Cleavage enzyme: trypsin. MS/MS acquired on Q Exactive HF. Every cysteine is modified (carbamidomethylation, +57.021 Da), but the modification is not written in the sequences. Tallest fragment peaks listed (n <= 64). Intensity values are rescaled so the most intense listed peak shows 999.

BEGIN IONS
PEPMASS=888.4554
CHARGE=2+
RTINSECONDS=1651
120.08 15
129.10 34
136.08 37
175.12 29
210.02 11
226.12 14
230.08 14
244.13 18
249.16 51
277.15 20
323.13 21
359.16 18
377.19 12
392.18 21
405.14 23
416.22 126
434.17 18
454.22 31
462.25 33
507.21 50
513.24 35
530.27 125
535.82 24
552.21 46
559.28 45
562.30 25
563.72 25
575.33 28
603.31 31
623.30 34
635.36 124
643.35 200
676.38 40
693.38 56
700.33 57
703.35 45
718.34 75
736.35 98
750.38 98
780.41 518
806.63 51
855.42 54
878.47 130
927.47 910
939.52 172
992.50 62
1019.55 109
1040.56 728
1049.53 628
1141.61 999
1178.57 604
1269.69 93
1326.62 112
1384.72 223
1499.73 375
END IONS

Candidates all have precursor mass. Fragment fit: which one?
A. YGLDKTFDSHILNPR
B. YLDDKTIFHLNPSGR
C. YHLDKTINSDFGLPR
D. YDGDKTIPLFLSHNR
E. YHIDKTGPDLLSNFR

B, namely YLDDKTIFHLNPSGR. Ion types: b and y; matched: 1 for A, 16 for B, 1 for C, 1 for D and 1 for E.

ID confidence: 99%
Matched peaks:
ion	m/z
immonium F	120.08
immonium Y	136.08
y1	175.12
DK internal	244.13
a2	249.16
b2	277.15
DDK internal	359.16
b3	392.18
y4	416.22
HLNP internal	462.25
b4	507.21
y5-17	513.24
y5	530.27
y10-18^2	562.30
y11^2	635.36
y6	643.35
b6-18	718.34
b6	736.35
y13^2	750.38
y7	780.41
y8	927.47
y9	1040.56
y10	1141.61
y11	1269.69
y12	1384.72